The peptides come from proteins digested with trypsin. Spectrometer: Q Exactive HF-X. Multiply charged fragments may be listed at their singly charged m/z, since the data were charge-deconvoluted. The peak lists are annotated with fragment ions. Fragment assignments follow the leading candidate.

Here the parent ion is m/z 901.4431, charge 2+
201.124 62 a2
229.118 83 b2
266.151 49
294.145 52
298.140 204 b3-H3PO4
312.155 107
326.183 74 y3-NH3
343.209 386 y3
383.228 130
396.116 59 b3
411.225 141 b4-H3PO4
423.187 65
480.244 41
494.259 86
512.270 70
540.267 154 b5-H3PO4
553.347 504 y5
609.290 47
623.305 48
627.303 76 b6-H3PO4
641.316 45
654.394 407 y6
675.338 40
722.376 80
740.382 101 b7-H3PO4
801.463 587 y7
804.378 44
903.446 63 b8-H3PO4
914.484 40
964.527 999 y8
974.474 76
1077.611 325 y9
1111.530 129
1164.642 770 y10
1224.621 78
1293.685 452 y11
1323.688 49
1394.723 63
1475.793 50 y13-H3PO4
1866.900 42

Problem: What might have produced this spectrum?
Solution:
* VES(ph)LESLYFTPIPAR [99%]

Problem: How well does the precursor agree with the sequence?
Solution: Theory gives m/z 901.4422; the error is then +1.0 ppm.

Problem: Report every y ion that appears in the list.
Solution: y3, y5, y6, y7, y8, y9, y10 and y11.

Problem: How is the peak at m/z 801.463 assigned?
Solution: Ion y7 is the peak at m/z 801.463: the last 7 residues (FTPIPAR), charge 1+.

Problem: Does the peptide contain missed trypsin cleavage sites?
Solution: There are none.